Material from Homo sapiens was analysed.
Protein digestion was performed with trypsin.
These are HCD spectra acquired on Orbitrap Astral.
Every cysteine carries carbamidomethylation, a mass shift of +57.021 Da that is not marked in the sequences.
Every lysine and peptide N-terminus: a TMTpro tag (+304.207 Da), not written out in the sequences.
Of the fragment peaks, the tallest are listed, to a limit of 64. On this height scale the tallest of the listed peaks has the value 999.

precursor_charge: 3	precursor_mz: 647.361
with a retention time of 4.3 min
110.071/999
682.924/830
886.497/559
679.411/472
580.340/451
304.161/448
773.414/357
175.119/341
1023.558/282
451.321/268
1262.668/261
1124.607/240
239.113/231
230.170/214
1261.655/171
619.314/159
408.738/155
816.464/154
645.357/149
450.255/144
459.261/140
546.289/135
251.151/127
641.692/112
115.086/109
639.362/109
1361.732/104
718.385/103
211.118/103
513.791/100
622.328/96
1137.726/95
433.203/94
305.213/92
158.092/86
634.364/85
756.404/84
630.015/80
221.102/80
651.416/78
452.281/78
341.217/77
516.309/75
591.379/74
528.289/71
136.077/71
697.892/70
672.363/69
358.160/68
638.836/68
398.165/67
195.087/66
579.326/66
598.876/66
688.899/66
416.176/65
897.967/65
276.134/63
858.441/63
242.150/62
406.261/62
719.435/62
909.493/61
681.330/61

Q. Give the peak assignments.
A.
175.119,y1
304.161,y2
433.203,y3
546.289,y4
645.357,y5
773.414,y6
886.497,y7
1023.558,y8
1124.607,y9
1261.655,y10
452.281,b1
580.340,b2
679.411,b3
816.464,b4
408.738,b4^2
459.261,b5^2
697.892,b9^2
158.092,y1-NH3
416.176,y3-NH3
622.328,y10-H2O^2
672.363,y11-NH3^2
450.255,b5-H2O^2
639.362,b8-H2O^2
688.899,b9-H2O^2
651.416,a3
641.692,precursor-NH3^3
211.118,int(HT-CO)
221.102,int(HT-H2O)
239.113,int(HT)
242.150,int(LQ)
251.151,int(HL)
341.217,int(LQV)
110.071,H immonium
305.213,intact tag
1262.668,y10+i

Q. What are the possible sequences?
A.
#1 FQVHTHLQVIEER (prob. 0.99)

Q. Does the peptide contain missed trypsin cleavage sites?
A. No missed sites.

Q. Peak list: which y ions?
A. y1, y2, y3, y4, y5, y6, y7, y8, y9 and y10.

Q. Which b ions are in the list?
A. b1, b2, b3, b4, b5 and b9.

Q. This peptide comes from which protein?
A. Amyloid beta precursor like protein 1 (APLP1, P51693), residues 447 to 459.